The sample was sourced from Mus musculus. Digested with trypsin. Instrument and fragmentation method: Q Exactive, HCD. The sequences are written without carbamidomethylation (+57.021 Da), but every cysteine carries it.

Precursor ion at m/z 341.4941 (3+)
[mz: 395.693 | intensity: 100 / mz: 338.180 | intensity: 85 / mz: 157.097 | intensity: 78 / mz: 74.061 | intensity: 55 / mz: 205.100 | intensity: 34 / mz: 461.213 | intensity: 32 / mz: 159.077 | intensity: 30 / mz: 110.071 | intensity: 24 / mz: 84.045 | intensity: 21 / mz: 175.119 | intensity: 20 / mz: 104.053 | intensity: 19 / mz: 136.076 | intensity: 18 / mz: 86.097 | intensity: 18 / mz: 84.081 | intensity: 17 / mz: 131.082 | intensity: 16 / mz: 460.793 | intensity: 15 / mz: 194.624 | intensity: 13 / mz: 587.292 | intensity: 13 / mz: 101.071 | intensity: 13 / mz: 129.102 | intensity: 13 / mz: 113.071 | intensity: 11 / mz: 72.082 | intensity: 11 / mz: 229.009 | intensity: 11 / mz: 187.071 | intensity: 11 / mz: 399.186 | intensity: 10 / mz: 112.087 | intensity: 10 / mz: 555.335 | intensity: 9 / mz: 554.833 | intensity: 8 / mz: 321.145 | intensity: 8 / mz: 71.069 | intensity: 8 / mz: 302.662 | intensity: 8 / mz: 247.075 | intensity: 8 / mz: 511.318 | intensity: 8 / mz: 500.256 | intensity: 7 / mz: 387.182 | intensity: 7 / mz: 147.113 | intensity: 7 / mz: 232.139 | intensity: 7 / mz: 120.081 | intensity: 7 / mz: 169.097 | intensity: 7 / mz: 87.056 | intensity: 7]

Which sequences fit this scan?
TMDASERGR [confident, 99%]

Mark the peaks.
y7^2+ 395.693, y6^2+ 338.180, a1 74.061, a2 205.100, y8^2+ 461.213, int. AS 159.077, E-H2O immonium 84.045, y1 175.119, M immonium 104.053, int. AS-CO 131.082, y3^2+ 194.624, y5-NH3 587.292, int. DA 187.071, R-NH3 immonium 112.087, y5^2+ 302.662, int. MD 247.075, y4-NH3 500.256, y7-NH3^2+ 387.182, y2 232.139

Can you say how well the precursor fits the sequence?
The m/z should be 341.4943 in theory, so the error is -0.6 ppm.

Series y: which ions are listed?
y1, y2, y3, y5, y6, y7 and y8.

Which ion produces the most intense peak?
m/z 395.693 is y7^2+: the last 7 residues (DASERGR), charge 2+.

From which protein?
Aldehyde dehydrogenase 1A1 (Aldh1a1, P24549), residues 79 to 87; number of other genes with the same peptide: 1.